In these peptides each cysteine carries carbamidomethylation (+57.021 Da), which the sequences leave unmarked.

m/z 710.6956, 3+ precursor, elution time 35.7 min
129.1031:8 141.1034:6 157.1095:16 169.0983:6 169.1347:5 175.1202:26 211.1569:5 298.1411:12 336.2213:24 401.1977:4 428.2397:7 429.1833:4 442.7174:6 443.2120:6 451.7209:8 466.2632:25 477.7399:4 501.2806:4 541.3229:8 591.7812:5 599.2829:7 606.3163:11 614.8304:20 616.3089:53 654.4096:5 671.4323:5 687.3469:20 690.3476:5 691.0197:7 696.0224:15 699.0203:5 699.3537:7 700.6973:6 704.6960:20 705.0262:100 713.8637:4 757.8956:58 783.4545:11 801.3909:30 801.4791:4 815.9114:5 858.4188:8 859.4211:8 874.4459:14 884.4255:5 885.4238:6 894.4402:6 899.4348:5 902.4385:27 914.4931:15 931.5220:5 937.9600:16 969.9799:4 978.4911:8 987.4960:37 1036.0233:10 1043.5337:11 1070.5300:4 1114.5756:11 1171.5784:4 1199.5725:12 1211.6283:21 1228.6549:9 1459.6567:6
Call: RVSASDANTPAEMELLNRR (prob. 99%)
Mods: none
Monoisotopic mass: 2129.0647 Da
Mass error: +0.1 ppm
Intensity explained: 87%
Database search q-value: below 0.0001
Annotation: int. PA-CO 141.10, y1-H2O 157.11, int. PA 169.10, y1 175.12, int. PAE 298.14, y5^2 336.22, b8^2 401.20, y3-NH3 428.24, int. PAEM 429.18, b9-H2O^2 442.72, b9-NH3^2 443.21, b9^2 451.72, y7^2 466.26, b5 501.28, y4-NH3 541.32, b12-NH3^2 591.78, b6-NH3 599.28, y10-NH3^2 606.32, y10^2 614.83, b6 616.31, y5-NH3 654.41, y5 671.43, b7 687.35, p-H2O^3 704.70, p-NH3^3 705.03, y12-NH3^2 713.86, y13^2 757.90, y6-NH3 783.45, b8 801.39, a9 874.45, b9-H2O 884.43, y16^2 894.44, b9 902.44, y7-NH3 914.49, y7 931.52, y17^2 937.96, b18-NH3^2 969.98, b18^2 978.49, y18^2 987.50, y8-NH3 1043.53, b11 1070.53, y9-NH3 1114.58, a12 1171.58, b12 1199.57, y10-NH3 1211.63, y10 1228.65, b14 1459.66

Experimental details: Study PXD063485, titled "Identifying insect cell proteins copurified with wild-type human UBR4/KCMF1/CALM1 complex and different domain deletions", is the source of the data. Sampled organism(s): Trichoplusia ni. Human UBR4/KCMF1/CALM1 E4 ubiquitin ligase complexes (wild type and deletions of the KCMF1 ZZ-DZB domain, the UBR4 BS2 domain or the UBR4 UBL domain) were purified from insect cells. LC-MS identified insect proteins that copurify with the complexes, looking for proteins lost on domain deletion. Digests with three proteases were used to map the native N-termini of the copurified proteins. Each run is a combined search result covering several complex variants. Experimental condition: strain: High Five cells; material: purified recombinant human UBR4/KCMF1/CALM1 complex with copurified insect proteins; extract: HisTrap affinity and size-exclusion purification. Digestion protease: trypsin. The measurements used Orbitrap Exploris 480 as the mass spectrometer and HCD for fragmentation.